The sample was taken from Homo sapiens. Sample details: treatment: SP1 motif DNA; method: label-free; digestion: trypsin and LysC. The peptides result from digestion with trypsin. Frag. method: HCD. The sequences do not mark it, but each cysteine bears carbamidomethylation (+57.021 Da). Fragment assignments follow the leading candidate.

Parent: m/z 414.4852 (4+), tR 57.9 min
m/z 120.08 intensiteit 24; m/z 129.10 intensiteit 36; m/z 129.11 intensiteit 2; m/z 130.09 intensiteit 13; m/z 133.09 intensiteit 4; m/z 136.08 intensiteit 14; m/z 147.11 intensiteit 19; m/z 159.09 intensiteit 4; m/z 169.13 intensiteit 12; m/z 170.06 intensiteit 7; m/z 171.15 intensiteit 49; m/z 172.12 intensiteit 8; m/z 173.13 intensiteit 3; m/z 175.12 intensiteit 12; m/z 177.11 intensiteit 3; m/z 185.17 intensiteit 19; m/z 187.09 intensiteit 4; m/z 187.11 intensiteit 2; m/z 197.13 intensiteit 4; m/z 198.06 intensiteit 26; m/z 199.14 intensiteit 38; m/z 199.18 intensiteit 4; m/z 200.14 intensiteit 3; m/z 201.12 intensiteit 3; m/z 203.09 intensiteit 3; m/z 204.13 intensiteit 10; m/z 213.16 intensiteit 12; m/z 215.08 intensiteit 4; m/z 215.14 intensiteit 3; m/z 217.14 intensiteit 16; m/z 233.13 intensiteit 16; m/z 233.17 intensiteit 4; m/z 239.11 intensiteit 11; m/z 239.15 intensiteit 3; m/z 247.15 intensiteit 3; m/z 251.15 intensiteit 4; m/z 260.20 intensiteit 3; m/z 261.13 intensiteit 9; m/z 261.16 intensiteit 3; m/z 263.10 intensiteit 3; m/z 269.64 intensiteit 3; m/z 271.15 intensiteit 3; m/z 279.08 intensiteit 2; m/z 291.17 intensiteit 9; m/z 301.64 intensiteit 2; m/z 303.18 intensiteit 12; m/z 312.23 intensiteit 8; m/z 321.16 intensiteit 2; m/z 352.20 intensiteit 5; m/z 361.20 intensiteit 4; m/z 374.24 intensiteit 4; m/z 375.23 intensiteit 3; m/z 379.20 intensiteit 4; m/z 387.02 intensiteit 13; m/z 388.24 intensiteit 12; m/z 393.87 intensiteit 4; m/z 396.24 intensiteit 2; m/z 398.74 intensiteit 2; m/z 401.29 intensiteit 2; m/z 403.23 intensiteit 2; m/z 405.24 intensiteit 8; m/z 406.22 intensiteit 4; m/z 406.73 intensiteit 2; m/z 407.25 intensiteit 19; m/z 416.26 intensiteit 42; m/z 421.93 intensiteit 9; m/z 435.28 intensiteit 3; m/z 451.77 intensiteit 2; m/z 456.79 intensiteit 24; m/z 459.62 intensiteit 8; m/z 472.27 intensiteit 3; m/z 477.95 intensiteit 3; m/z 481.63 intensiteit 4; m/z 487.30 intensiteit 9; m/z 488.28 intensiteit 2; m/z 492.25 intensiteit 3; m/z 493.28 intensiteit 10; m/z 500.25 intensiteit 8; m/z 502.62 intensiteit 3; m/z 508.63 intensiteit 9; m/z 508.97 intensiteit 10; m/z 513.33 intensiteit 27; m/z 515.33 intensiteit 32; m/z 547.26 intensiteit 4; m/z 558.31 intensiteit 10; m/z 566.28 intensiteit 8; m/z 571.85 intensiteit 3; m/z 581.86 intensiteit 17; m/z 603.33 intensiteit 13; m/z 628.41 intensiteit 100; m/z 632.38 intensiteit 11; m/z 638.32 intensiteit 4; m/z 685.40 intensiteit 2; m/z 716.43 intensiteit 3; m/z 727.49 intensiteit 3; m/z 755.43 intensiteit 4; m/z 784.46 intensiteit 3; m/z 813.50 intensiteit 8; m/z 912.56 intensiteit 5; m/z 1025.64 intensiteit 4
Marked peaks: y1 +K (147.11), y3 +GS (291.17), y8 (813.50), y8(2+) (407.25), y9 +V (912.56), y9(2+) (456.79), y10 +L (1025.64), y10(2+) (513.33), y11(2+) +H (581.86), y11(3+) (388.24), y12(2+) +T (632.38), y12(3+) (421.93), y13(3+) +L (459.62), y14(3+) +M(+15.99) (508.63), b2 +MM(+15.99) (279.08), y1-H2O (129.10), y1-NH3 (130.09), y6-NH3(2+) (271.15), y8-NH3(2+) (398.74), b2-CH4SO (215.08), int. LVV (312.23), int. LTH (352.20), y14(3+) iso1 (508.97)
Proposed peptide: MM(+15.99)LTHLVVRPGLGSK (0.50) / M(+15.99)MLTHLVVRPGLGSK (0.45)
Precursor neutral mass: 1653.912 Da